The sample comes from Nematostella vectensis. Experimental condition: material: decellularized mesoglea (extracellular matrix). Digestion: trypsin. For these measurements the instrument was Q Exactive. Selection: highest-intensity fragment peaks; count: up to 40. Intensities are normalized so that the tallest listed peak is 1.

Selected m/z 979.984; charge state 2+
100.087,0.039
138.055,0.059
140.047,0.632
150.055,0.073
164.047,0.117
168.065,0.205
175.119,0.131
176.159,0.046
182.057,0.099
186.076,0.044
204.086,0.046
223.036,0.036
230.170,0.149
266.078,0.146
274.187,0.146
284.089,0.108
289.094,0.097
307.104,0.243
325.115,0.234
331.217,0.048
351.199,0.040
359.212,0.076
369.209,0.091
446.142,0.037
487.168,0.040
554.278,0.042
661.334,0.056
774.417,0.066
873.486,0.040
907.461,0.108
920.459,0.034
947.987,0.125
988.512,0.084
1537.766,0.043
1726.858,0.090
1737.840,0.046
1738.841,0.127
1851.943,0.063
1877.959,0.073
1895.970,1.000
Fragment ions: 175.119 [y1 +R], 359.212 [b1 +(tmt)-E], 661.334 [b5], 774.417 [b6 +I], 873.486 [b7 +V], 988.512 [b8 +D], 907.461 [y8-CH4SO], 331.217 [a1], 947.987 [prec-CH4SO 2+], 230.170 [intact tag]
Best hit: (tmt)-EGGSTIVDNTTYGIM(ox)R, 80%
Precursor neutral mass: 1957.953 Da